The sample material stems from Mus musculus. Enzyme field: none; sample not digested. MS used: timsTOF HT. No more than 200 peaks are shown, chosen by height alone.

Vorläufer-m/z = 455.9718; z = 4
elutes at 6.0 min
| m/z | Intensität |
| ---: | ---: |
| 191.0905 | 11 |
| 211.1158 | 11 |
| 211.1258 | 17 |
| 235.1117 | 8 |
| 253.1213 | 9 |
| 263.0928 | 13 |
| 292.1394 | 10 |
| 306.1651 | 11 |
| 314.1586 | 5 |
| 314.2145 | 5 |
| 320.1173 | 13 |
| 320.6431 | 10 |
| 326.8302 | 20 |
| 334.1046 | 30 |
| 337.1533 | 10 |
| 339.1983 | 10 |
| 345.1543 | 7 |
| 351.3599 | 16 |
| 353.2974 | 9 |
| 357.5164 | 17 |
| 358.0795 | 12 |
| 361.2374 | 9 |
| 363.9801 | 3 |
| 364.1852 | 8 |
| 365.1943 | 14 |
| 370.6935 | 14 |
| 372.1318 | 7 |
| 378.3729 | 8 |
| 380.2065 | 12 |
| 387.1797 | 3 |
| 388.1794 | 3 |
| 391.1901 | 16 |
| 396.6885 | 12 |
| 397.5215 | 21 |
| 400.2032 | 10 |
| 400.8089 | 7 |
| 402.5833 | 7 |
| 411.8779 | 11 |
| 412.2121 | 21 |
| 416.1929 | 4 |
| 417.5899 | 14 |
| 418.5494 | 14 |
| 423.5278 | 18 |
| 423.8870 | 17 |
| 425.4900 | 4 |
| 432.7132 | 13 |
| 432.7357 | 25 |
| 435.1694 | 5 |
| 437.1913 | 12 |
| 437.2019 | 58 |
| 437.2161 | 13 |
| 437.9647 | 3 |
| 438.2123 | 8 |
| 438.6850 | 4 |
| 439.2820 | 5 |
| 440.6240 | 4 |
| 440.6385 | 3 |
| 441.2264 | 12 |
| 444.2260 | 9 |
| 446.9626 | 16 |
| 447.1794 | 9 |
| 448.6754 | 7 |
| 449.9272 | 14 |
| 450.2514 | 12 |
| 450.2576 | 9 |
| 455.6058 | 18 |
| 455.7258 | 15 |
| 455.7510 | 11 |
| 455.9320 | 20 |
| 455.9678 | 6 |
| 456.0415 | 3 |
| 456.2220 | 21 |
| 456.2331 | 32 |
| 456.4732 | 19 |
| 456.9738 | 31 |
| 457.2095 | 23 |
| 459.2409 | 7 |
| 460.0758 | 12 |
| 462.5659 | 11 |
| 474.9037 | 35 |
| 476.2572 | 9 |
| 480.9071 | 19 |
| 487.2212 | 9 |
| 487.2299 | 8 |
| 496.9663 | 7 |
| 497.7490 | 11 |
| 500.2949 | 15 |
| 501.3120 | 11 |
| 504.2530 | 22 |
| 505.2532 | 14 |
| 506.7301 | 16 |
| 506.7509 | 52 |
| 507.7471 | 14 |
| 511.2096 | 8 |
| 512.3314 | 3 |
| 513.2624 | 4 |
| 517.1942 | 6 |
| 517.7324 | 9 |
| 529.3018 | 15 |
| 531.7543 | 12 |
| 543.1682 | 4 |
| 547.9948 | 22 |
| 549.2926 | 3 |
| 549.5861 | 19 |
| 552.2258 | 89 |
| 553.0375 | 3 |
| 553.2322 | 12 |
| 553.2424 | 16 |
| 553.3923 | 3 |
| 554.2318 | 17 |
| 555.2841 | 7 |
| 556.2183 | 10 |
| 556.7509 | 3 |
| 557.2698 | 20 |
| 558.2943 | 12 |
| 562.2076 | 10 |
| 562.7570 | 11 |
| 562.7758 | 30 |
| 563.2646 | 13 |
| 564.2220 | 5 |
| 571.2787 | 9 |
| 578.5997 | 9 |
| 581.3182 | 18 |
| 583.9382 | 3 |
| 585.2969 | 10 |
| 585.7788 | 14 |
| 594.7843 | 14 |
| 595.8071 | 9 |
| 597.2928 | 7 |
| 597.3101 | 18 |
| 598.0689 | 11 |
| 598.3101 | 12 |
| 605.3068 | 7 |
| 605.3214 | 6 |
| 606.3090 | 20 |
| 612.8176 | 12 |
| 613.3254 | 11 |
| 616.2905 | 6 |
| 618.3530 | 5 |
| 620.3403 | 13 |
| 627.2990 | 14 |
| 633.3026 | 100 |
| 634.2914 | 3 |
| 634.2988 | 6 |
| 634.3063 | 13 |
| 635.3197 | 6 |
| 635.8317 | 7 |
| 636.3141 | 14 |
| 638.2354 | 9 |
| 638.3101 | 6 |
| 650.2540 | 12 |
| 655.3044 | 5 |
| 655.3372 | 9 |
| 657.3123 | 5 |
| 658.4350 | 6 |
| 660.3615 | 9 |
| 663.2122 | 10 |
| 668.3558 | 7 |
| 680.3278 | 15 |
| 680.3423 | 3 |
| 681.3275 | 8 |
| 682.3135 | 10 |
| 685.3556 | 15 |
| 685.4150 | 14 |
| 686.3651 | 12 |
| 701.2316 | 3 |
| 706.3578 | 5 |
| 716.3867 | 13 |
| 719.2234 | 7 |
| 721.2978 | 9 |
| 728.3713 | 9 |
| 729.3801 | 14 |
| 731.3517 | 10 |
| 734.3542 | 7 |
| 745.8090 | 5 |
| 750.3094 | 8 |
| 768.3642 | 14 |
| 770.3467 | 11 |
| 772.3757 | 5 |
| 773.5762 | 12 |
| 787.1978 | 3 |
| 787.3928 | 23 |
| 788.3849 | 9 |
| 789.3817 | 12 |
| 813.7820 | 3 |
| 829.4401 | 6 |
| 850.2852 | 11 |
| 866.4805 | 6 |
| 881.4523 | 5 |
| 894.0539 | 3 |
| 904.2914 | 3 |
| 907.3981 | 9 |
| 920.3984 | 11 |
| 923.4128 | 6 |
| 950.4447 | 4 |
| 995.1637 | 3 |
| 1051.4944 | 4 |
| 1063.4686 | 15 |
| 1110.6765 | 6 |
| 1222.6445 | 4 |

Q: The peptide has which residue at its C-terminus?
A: R = arginine.

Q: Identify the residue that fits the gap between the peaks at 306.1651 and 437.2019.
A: A gap of 131.0368 fits methionine (M), residue mass 131.0405.

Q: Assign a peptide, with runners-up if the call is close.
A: ARFEEHKNEKDMMR, 99%

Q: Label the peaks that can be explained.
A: y2 = 306.1651, y3 = 437.2019, y4 = 552.2258, y5 = 680.3278, y7 = 923.4128, y8 = 1051.4944, y9 2+ = 594.7843, y13 3+ = 583.9382, y13 4+ = 438.2123, b4 = 504.2530, b5 = 633.3026, b6 = 770.3467, b8 2+ = 506.7509, b9 2+ = 571.2787, b10 2+ = 635.3197, b10 3+ = 423.8870, b13 3+ = 549.5861, y8-NH3 2+ = 517.7324, y9-H2O 2+ = 585.7788, b2-NH3 = 211.1158, b4-NH3 = 487.2299, b8-H2O 2+ = 497.7490, b9-NH3 2+ = 562.7570, a5 = 605.3068, p 4+ = 455.9678, HKN internal = 380.2065, b4 isotope = 505.2532, y4 isotope = 553.2322, b5 isotope = 634.3063, y5 isotope = 681.3275